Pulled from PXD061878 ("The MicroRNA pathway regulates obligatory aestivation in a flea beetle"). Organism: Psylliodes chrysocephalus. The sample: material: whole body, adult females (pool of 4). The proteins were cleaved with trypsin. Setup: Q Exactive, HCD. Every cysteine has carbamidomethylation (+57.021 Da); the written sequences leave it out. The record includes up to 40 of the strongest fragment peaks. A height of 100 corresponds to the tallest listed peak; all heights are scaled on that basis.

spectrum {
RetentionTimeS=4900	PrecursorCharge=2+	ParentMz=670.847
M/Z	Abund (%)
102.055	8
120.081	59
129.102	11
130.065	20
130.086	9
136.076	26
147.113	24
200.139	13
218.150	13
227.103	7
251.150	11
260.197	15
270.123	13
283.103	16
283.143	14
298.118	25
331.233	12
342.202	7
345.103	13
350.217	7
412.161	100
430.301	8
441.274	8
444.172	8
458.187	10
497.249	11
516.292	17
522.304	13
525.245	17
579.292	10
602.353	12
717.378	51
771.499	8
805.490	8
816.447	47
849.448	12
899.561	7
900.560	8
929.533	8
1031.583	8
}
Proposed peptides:
  [-17.0265]-QWNLVDNDILK: secure
PTMs: cyclisation to pyroglutamate on the N-terminus | Molecular formula: C61H93N15O19 | Theoretical neutral mass: 1339.6772 Da | Cleavages seen: 7 of 10 | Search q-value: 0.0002 | Taxon: Psylliodes chrysocephalus | Observed mass: 1339.679 Da
Peak assignments: 147.11 y1 | 260.20 y2 | 602.35 y5 | 717.38 y6 | 816.45 y7 | 929.53 y8 | 298.12 b2 | 412.16 b3 | 525.25 b4 | 129.10 y1-H2O | 130.09 y1-NH3 | 270.12 a2 | 497.25 a4 | 342.20 internal DIL | 345.10 internal DND | 444.17 internal VDND | 458.19 internal DNDI
Another precursor seems to contribute: LHVATPTEFLQDLIVIAK (3+, m/z 670.06): 218.15 y2 | 251.15 b2 | 331.23 y3 | 350.22 b3 | 430.30 y4 | 522.30 b5 | 771.50 y7 | 849.45 b8 | 899.56 y8